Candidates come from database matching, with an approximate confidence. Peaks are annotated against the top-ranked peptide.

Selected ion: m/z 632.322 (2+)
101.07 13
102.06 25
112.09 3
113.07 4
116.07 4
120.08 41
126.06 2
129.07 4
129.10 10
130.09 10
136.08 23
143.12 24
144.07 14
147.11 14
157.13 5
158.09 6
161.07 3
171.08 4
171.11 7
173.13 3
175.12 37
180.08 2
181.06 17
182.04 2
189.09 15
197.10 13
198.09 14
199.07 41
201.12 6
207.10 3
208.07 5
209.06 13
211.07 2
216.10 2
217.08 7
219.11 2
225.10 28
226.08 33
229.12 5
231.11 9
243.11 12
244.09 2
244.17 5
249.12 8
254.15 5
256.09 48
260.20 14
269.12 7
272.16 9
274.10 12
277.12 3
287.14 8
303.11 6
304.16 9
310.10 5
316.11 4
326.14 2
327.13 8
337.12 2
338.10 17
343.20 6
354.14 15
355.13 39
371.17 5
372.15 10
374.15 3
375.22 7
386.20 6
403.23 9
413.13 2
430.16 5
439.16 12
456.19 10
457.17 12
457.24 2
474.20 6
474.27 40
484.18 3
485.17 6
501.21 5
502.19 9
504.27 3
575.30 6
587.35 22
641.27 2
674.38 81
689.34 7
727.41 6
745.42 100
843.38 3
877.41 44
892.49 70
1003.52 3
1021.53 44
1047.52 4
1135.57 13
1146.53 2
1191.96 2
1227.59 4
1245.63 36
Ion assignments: 745.42 [y7], 674.38 [y6], 892.49 [y8], 1021.53 [y9], 120.08 [imm. F], 474.27 [y4], 355.13 [b3-NH3], 175.12 [y1], 226.08 [b2-NH3], 225.10 [b2-H2O], 102.06 [imm. E], 143.12 [int AV-CO], 587.35 [y5], 354.14 [b3-H2O], 101.07 [a1], 1135.57 [y10], 243.11 [b2], 372.15 [b3], 272.16 [int ASI], 502.19 [b4-NH3], 403.23 [y3], 304.16 [y2], 287.14 [y2-NH3], 249.12 [int EF-CO], 171.11 [int AV], 386.20 [y3-NH3], 201.12 [int SI], 727.41 [y7-H2O], 343.20 [int ASIA], 158.09 [y1-NH3], 254.15 [int ASI-H2O], 501.21 [b4-H2O], 229.12 [int VE], 173.13 [int SI-CO], 112.09 [imm. R-NH3], 277.12 [int EF], 1003.52 [y9-H2O], 219.11 [int FA], 216.10 [int NE-CO], 457.24 [y4-NH3], 244.09 [int NE]
Top candidate: QNEFASIAVER (almost certain, 99%)
Modified residues: none | Calculated mass: 1262.6255 Da | Explained intensity: 58% | Protein match: Sodium:alanine symporter family protein (agcS, S5ZYR9) | Residues the ladder does not order: none
Apparently also in the isolation window: DTGIGMNAEDLK (2+, m/z 632.30): 147.11 [y1], 217.08 [b2], 260.20 [y2], 274.10 [b3], 375.22 [y3], 504.27 [y4], 689.34 [y6], 877.41 [y8], 1047.52 [y10]

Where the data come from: Experimental condition: organism: Treponema pedis; material: cell pellet. Enzyme used for proteolysis: trypsin. For these measurements the instrument was Q Exactive.